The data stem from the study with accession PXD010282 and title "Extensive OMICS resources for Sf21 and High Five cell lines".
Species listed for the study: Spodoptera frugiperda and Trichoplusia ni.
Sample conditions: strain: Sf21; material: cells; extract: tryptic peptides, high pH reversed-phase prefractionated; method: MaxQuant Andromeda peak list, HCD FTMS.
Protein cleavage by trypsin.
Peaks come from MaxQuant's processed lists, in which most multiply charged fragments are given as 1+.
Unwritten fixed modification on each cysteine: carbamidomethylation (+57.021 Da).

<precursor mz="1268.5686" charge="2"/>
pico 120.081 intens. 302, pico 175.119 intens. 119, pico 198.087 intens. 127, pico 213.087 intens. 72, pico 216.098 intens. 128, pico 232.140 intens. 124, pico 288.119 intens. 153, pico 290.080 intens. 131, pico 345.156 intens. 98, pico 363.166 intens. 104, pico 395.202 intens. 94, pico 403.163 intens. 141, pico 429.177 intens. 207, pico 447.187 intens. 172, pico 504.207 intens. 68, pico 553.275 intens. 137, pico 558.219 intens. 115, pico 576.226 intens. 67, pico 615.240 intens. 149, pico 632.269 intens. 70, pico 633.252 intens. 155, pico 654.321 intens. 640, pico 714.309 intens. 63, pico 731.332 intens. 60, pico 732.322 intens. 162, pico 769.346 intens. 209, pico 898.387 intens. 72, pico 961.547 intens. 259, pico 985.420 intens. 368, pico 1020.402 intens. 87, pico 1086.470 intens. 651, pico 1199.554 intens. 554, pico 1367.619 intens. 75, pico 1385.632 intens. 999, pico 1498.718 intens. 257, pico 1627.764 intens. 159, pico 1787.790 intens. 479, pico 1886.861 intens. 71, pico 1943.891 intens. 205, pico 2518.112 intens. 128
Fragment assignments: 120.081 -> immonium F, 175.119 -> y1, 198.087 -> b2-H2O, 216.098 -> b2, 232.140 -> y2, 288.119 -> int TEG, 290.080 -> int CE, 345.156 -> b3-H2O, 363.166 -> b3, 395.202 -> y3, 403.163 -> int CEI, 447.187 -> b4-NH3, 553.275 -> y5, 576.226 -> b5-NH3, 632.269 -> b6-H2O, 633.252 -> b6-NH3, 654.321 -> y6, 731.332 -> b7-H2O, 732.322 -> b7-NH3, 769.346 -> y7, 898.387 -> y8, 985.420 -> y9, 1020.402 -> b9-H2O, 1086.470 -> y10, 1199.554 -> y11, 1367.619 -> y12-H2O, 1385.632 -> y12, 1498.718 -> y13, 1627.764 -> y14, 1787.790 -> y15, 1886.861 -> y16, 1943.891 -> y17
Possible sequences: {"QSFTEGVCEIWLTSEDTGTYGR": "firm"}
Formula: C109H162N28O40S | Monoisotopic mass: 2535.1224 Da | Share of listed intensity explained: 87% | Bond coverage: 18 of 21 | Observed mass: 2535.123 Da